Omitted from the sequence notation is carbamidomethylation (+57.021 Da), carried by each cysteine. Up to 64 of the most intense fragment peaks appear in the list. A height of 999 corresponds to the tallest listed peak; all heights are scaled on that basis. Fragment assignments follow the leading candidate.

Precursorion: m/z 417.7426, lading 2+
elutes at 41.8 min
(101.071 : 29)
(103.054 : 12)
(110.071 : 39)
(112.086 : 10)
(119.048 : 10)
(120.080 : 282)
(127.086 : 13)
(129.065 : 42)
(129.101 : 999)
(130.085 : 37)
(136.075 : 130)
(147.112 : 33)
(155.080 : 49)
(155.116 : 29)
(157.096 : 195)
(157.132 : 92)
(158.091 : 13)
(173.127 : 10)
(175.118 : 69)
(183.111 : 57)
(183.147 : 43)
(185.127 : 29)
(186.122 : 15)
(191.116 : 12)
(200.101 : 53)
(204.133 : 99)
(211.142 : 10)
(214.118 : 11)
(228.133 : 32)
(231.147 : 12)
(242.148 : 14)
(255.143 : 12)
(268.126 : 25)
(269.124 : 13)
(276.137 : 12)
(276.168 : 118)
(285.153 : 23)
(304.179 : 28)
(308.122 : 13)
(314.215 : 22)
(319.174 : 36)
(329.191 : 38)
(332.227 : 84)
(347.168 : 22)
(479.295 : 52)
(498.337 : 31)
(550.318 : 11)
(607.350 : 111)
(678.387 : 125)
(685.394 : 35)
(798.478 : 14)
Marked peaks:
147.112	y1
204.133	y2
332.227	y3
479.295	y4
607.350	y6
304.179	y6²⁺
678.387	y7
157.096	b1
228.133	b2
285.153	b3
130.085	y1-NH3
186.122	y2-H2O
314.215	y3-H2O
129.101	a1
101.071	int. AG-CO
129.065	int. AG
200.101	int. AGA
276.168	int. FK
347.168	int. AGAF
120.080	imm(F)
Best match: [Carbamyl]-LAGAFKGK
Chance of being right: 0.90
Modified residues: carbamylation on the N-terminus; Molecular formula: C38H63N11O10; Calculated mass: 833.4759 Da; From protein: Large ribosomal subunit protein uL10 (rplJ, P41103); Residues: 136-143; Taxon: Streptomyces coelicolor; Observed mass: 833.471 Da

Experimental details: Taxon: Streptomyces coelicolor A3(2). The digesting enzyme was trypsin. Fragmentation by HCD; spectra measured on Q Exactive.